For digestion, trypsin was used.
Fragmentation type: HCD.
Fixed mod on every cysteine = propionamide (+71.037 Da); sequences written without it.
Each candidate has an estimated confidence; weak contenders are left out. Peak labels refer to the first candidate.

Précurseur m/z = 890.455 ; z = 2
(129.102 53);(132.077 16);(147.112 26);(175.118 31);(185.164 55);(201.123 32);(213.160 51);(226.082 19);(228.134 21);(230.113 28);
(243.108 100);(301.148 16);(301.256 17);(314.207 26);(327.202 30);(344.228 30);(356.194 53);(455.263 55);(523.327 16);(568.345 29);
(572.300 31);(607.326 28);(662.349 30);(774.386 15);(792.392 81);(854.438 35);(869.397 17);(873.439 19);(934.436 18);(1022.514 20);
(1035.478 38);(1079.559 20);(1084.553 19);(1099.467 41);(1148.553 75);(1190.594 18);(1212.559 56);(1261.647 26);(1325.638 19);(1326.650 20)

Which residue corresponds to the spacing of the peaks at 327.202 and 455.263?
Gap: 128.061 | Match: glutamine (Q) | Residue mass: 128.059

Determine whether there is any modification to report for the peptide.
Yes: oxidation on M9 and oxidation on M12.

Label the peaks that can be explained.
- 147.112: y_1 +K
- 607.326: y_6
- 869.397: y_8 +M[Oxidation]D
- 1099.467: y_10 +TE
- 1212.559: y_11 +L
- 1325.638: y_12 +I
- 213.160: b_2 +VI
- 327.202: b_3 +N
- 455.263: b_4 +Q
- 568.345: b_5 +I
- 129.102: y_1-H2O
- 1035.478: y_10-CH4SO
- 1148.553: y_11-CH4SO
- 1261.647: y_12-CH4SO
- 185.164: a_2
- 356.194: internal INQ
- 1326.650: y_12 isotope

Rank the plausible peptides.
VINQILTEM[Oxidation]DGM[Oxidation]GAKK
Match probability: 0.99
Runners-up: none found

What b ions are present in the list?
b2, b3, b4 and b5.